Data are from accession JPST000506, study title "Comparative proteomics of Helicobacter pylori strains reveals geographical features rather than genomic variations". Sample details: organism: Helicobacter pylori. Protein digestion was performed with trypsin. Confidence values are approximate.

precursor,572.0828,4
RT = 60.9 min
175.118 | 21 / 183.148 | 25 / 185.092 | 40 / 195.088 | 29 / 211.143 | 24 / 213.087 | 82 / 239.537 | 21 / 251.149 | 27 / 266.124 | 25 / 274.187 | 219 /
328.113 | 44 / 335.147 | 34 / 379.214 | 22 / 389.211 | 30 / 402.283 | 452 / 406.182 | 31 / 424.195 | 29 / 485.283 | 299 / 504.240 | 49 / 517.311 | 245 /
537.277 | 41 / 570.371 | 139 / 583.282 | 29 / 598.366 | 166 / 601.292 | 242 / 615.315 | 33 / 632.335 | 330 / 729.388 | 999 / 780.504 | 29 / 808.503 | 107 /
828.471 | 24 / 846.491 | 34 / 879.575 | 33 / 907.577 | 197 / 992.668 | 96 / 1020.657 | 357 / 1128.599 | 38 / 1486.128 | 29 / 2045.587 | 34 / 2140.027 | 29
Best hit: RLTNIPLVLHGASAIPDDVRK (0.99)
PTMs: none
Calculated mass: 2284.3015 Da
Error: +0.2 ppm
Explained intensity: 81%
Backbone bonds with an ion: 10 of 20
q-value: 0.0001
Protein: Fructose-bisphosphate aldolase (fba, Q9ZMQ6)
Residues: 201-221
Taxon: Helicobacter pylori
Residues the ladder does not order: R1-N4, P6-L7, G11-I15, V19-K21
Fragment annotation: 402.283 y3, 517.311 y4, 632.335 y5, 729.388 y6, 1128.599 y11, 485.283 b4, 598.366 b5, 808.503 b7, 907.577 b8, 1020.657 b9, 615.315 y5-NH3, 570.371 a5, 780.504 a7, 879.575 a8, 992.668 a9, 183.148 internal IP-CO, 185.092 internal PD-CO, 195.088 internal HG, 211.143 internal IP, 213.087 internal PD, 251.149 internal LH, 266.124 internal HGA, 328.113 internal PDD, 583.282 internal PDDVR